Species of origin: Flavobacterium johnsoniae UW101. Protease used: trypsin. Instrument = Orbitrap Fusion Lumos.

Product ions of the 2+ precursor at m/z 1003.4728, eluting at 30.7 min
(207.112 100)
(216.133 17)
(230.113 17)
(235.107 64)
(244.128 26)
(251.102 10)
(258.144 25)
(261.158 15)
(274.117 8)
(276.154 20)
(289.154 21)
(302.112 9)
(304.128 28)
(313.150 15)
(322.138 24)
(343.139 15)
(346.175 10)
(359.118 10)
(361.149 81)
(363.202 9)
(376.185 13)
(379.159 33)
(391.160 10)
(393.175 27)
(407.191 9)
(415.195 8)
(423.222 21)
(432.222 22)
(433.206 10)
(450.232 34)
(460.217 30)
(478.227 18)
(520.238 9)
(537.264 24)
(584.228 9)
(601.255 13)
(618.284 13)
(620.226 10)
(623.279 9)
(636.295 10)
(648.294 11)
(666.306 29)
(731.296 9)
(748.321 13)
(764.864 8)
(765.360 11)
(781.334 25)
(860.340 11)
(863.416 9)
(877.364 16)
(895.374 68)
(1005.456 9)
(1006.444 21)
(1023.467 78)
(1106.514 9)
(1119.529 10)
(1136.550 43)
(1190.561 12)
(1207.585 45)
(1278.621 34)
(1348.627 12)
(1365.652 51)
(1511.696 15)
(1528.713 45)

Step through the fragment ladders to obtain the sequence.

The precursor's neutral mass is 2004.931 Da, given m/z 1003.4728 and charge 2+.

Starting from water plus a proton (19.018), the y series reads from the C-terminus:
y2 276.154: +257.136 = a gap that could be A + W, or E + K, or R + T
y3 423.222: +147.068 = F
y4 537.264: +114.042 = N
y5 666.306: +129.042 = E
y6 781.334: +115.028 = D
y7 895.374: +114.040 = N
y8 1023.467: +128.093 = K
y9 1136.550: +113.083 = L/I
y10 1207.585: +71.035 = A
y11 1278.621: +71.036 = A
y12 1365.652: +87.031 = S
y13 1528.713: +163.061 = Y
Interval from the last y ion to the full peptide (MH+): 477.23 = a stretch of undetermined residues

b ions in order from the N-terminus, measured from a proton (1.007):
b2 235.107: +234.100 = a gap that could be A + Y, or F + S, or H + P
b3 322.138: +87.031 = S
b4 379.159: +57.021 = G
b5 478.227: +99.068 = V

Combined: (234.100 Da)SGVYSAALKNDENF(257.136 Da). These steps give only the mass of each gap. L stands for leucine or isoleucine, which have the same mass.

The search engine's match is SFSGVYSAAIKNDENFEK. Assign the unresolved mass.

234.100: SF, 234.100 by calculation
257.136: EK, 257.138 by calculation
Total: 2004.943 Da calculated, 2004.931 Da from the precursor.

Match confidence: 0.99
Identified fragments: 207.112 [a2]; 361.149 [b4-H2O]; 1023.467 [y8]; 895.374 [y7]; 235.107 [b2]; 1365.652 [y12]; 1528.713 [y13]; 1207.585 [y10]; 1136.550 [y9]; 1278.621 [y11]; 450.232 [a5]; 379.159 [b4]; 460.217 [b5-H2O]; 666.306 [y5]; 304.128 [b3-H2O]; 393.175 [YSAA internal]; 244.128 [SGV internal]; 258.144 [y2-H2O]; 781.334 [y6]; 537.264 [y4]; 322.138 [b3]; 1006.444 [y8-NH3]; 423.222 [y3]; 276.154 [y2]; 478.227 [b5]; 230.113 [SAA internal]; 877.364 [y7-H2O]; 1511.696 [y13-NH3]; 1190.561 [y10-NH3]; 1348.627 [y12-NH3]; 648.294 [y5-H2O]; 765.360 [y13(2+) 13C]; 1119.529 [y9-NH3]; 251.102 [YS internal]; 359.118 [NDE internal]; 391.160 [ENF internal]; 407.191 [SGVY internal]; 623.279 [b6-H2O]; 520.238 [y4-NH3]; 1005.456 [y8-H2O]; 764.864 [y13(2+)]